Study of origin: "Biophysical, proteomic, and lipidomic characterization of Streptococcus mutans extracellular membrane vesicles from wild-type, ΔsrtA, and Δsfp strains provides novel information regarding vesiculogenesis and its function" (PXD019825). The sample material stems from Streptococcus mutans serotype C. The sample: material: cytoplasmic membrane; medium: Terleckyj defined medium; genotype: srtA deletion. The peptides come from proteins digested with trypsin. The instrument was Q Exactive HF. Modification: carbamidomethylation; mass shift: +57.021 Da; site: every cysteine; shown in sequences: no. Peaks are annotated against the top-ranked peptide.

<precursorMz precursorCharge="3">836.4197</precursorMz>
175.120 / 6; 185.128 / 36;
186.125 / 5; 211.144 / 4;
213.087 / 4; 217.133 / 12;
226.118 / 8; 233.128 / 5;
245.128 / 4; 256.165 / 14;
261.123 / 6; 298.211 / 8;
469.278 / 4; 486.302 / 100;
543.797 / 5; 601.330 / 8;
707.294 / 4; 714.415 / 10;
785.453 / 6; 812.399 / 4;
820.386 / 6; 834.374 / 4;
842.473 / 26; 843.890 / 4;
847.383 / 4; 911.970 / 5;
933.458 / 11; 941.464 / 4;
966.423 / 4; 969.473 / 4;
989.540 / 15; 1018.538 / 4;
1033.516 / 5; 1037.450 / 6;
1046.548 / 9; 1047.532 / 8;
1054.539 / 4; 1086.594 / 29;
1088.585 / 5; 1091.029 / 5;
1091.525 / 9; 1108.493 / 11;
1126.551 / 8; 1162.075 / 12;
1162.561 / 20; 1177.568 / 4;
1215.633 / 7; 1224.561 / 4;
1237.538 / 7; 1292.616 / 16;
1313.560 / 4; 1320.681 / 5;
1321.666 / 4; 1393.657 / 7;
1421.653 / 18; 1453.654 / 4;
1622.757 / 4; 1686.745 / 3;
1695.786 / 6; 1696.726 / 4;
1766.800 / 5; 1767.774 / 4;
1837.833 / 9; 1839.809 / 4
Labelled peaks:
175.120,y1
185.128,b2
186.125,y3-18(2+)
211.144,internal PI
213.087,internal DP
217.133,internal PF-28
245.128,internal PF
256.165,b3
469.278,y4-17
486.302,y4
543.797,y10(2+)
601.330,y5
707.294,b7
714.415,y6
785.453,y7
820.386,b8
842.473,y8
933.458,b9
969.473,y17(2+)
989.540,y9
1033.516,y18(2+)
1046.548,b10
1086.594,y10
1091.029,y19(2+)
1091.525,y19(2+) M+1
1126.551,y20(2+)
1162.075,y21(2+)
1215.633,y11
1292.616,b12
1393.657,a13
1421.653,b13
Match: ALAADQDIILMDEPFGALDPITR with a sodium ion in place of a proton (+21.982 Da); the site is not settled - 0.90
Source protein: Quaternary amine transport ATP-binding protein (IGS65_007385, A0AAX1K1G4)
Protein's organism: Streptococcus mutans
Precursor neutral mass: 2506.237 Da